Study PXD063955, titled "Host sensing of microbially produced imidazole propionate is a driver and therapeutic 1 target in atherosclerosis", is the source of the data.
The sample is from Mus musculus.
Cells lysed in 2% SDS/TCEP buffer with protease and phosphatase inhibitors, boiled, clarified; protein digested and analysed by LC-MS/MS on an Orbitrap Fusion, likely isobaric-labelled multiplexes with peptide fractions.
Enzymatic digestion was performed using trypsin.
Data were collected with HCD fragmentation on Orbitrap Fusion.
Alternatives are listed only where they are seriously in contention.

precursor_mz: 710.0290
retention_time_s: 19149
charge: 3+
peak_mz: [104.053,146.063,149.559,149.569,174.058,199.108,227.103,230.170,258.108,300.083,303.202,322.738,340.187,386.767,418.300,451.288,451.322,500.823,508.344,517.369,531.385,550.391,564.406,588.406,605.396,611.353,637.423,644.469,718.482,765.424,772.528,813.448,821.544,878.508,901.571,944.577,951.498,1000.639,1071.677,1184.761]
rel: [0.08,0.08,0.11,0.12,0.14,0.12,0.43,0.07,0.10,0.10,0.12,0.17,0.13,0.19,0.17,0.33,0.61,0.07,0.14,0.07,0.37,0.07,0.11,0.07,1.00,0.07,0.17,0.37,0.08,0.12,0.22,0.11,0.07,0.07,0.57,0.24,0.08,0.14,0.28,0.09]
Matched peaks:
451.322,y1 +K[+304.2071]
550.391,y2 +V
637.423,y3 +S
821.544,y5 +LA
174.058,b1 +[+42.0106]-M
146.063,a1
104.053,imm(M)
Candidate: [+42.0106]-MDDSEVESTASILASVK[+304.2071]
Confidence: 90%
Modifications: acetylation on the N-terminus and a TMTpro tag on K17
Bonds covered: 5 of 16
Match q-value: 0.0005